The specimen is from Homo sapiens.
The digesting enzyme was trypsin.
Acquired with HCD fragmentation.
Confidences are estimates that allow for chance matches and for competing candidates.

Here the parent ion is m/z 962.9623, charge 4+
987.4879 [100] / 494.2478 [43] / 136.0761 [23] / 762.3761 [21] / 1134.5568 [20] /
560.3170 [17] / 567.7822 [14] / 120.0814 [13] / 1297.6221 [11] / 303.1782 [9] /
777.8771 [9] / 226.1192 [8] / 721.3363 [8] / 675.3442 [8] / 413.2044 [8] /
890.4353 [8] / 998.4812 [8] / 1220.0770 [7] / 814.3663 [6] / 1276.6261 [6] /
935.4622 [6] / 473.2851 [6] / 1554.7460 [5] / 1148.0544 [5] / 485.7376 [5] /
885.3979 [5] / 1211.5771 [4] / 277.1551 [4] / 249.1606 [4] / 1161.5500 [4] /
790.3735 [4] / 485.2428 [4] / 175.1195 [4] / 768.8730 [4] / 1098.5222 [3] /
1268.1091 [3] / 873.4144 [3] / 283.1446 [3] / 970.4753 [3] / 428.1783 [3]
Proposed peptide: SQHLGPSDIYLDDLPSLDSENAALYFPQSDSGLGAR
Probability: 0.90
Alternatives: nothing close
Modified residues: none; Calculated monoisotopic mass: 3847.8177 Da; Observed mass: 3847.820 Da; Residues whose order the peaks leave open: S1-I9, L11-D13, P15-A23, G32-L33, G34-A35
Annotation: 120.0814 is imm F, 136.0761 is imm Y, 175.1195 is y1, 226.1192 is PQ internal, 249.1606 is IY-CO internal, 277.1551 is IY internal, 303.1782 is y3, 413.2044 is PSDI internal, 428.1783 is PQSD internal, 473.2851 is y5, 485.2428 is y10-H2O(2+), 485.7376 is y10-NH3(2+), 494.2478 is y10(2+), 560.3170 is y6, 567.7822 is y11(2+), 675.3442 is y7, 721.3363 is b13(2+), 762.3761 is y8, 768.8730 is b14-H2O(2+), 777.8771 is b14(2+), 873.4144 is y9-NH3, 890.4353 is y9, 935.4622 is b9, 987.4879 is y10, 1098.5222 is b10, 1134.5568 is y11, 1148.0544 is y22(2+), 1220.0770 is b23(2+), 1268.1091 is b24-NH3(2+), 1276.6261 is b24(2+), 1297.6221 is y12, 1554.7460 is b14